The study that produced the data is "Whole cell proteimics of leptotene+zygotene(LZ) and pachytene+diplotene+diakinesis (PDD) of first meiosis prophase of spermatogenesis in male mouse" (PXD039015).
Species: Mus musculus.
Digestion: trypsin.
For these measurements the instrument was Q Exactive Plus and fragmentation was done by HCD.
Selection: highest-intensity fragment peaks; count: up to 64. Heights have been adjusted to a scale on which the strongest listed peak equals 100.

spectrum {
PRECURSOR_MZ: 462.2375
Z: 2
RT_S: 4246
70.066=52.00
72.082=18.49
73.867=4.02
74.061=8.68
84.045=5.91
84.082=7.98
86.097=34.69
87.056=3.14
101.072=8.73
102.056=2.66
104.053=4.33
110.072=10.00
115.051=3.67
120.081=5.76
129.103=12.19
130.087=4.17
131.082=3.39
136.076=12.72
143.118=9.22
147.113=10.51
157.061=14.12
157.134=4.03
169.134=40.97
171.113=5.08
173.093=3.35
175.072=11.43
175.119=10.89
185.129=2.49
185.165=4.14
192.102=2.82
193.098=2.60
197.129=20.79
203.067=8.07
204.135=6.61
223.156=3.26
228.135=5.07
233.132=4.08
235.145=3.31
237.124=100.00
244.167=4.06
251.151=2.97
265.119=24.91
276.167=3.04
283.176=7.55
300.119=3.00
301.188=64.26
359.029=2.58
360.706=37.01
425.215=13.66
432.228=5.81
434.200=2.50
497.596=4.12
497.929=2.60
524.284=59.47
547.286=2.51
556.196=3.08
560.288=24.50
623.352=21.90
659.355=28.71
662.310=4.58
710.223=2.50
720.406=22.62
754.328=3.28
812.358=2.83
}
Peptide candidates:
* TYVGAMPGK (prob. 0.99)
PTMs: none | Formula: C41H66N10O12S | Monoisotopic mass: 922.4582 Da | Precursor mass error: +2.4 ppm | Matched intensity: 48% | Cleavages seen: 6 of 8 | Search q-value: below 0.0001 | Protein: Lon protease homolog, mitochondrial (Lonp1, Q8CGK3) | Order not fixed by the main ion series: T1-Y2, G4-A5
Fragment ions: {"y1": 147.113, "y2": 204.135, "y3": 301.188, "y4": 432.228, "y6": 560.288, "y7": 659.355, "b2": 265.119, "y1-H2O": 129.103, "y1-NH3": 130.087, "y3-H2O": 283.176, "a1": 74.061, "a2": 237.124, "internal-VGA": 228.135, "imm. P": 70.066, "imm. V": 72.082, "imm. K-NH3": 84.082, "imm. M": 104.053, "imm. Y": 136.076}